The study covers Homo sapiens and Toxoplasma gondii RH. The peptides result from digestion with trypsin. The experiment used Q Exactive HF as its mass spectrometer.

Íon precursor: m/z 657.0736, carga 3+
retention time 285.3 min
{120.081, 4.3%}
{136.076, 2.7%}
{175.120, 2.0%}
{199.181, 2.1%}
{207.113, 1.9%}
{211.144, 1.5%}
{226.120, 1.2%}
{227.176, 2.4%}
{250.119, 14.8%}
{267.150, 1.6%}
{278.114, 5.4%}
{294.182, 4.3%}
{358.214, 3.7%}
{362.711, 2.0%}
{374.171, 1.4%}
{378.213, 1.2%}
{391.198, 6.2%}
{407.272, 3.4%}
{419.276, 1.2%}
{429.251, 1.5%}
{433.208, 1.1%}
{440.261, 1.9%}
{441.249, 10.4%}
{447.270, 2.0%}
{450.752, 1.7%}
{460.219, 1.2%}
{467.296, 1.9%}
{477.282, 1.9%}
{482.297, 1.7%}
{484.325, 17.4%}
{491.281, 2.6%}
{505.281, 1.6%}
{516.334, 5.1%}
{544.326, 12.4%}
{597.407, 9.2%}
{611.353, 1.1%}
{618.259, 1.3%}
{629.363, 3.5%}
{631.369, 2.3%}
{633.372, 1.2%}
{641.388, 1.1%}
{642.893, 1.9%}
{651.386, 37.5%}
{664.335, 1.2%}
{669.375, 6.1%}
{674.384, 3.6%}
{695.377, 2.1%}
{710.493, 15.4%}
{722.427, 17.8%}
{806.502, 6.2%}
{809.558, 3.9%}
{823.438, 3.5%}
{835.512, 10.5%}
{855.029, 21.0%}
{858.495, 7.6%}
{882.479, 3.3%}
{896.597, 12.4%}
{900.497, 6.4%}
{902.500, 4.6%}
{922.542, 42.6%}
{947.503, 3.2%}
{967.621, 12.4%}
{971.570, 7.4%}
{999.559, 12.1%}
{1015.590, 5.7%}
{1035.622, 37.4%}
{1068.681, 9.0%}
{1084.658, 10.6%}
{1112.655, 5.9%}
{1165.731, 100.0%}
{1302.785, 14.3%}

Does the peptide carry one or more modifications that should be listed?
Negative.

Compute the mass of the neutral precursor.
1968.199 Da, obtained as 3 × (m/z − 1.00728).

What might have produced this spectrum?
IFPPVLHPTASVLLPVLR 0.99

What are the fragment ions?
175.120 is y1+ | 484.325 is y4+ | 597.407 is y5+ | 710.493 is y6+ | 809.558 is y7+ | 896.597 is y8+ | 967.621 is y9+ | 1068.681 is y10+ | 1165.731 is y11+ | 1302.785 is y12+ | 806.502 is y15++ | 855.029 is y16++ | 358.214 is b3+ | 467.296 is y4-NH3+ | 642.893 is y12-H2O++ | 651.386 is p-NH3+++ | 199.181 is int. LL-CO | 211.144 is int. LP | 227.176 is int. LL | 447.270 is int. PVLH | 544.326 is int. PPVLH | 120.081 is F immonium
Another precursor seems to contribute: NYLSLAPLFFK (2+), giving 278.114 is b2+ | 294.182 is y2+ | 391.198 is b3+ | 441.249 is y3+ | 722.427 is y6+ | 835.512 is y7+ | 922.542 is y8+ | 1035.622 is y9+